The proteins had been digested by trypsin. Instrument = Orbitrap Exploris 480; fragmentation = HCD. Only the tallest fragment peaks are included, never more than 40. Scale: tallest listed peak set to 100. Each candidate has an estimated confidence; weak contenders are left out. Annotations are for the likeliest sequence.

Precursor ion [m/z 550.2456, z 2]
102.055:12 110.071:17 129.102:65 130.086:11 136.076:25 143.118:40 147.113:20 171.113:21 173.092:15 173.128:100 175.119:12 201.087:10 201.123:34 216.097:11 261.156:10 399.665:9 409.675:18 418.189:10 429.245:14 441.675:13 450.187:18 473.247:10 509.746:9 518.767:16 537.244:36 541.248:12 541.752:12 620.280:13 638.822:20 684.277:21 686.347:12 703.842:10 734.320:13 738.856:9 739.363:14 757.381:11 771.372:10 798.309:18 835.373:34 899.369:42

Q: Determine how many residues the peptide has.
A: A total of 10 residues.

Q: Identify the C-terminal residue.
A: That is arginine (R).

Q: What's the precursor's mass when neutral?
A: Computed: 1098.477 Da. Method: (m/z − 1.00728) × 2.

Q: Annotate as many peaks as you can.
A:
ion	m/z
a(2)	173.128
y(1)	175.119
b(2)	201.123
internal-TN	216.097
y(7) 2+	399.665
y(8)-CH4SO 2+	418.189
y(8)-NH3 2+	441.675
y(8) 2+	450.187
y(5)-CH4SO	473.247
y(5)	537.244
precursor-H2O 2+	541.248
precursor-H2O 2+ 13C	541.752
y(6)-CH4SO	620.280
y(6)	684.277
y(7)-CH4SO	734.320
y(8)-CH4SO	835.373
y(8)	899.369

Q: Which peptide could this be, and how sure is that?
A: SITNM[Oxidation]GGTM[Oxidation]R
Certainty: 99%
Also possible: -

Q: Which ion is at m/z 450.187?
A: The identity of the m/z 450.187 peak is y(8) 2+: the last 8 residues (TNMGGTMR), charge 2+.

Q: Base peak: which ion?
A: The signal at m/z 173.128 is annotated a(2): the first 2 residues (SI), charge 1+, minus CO.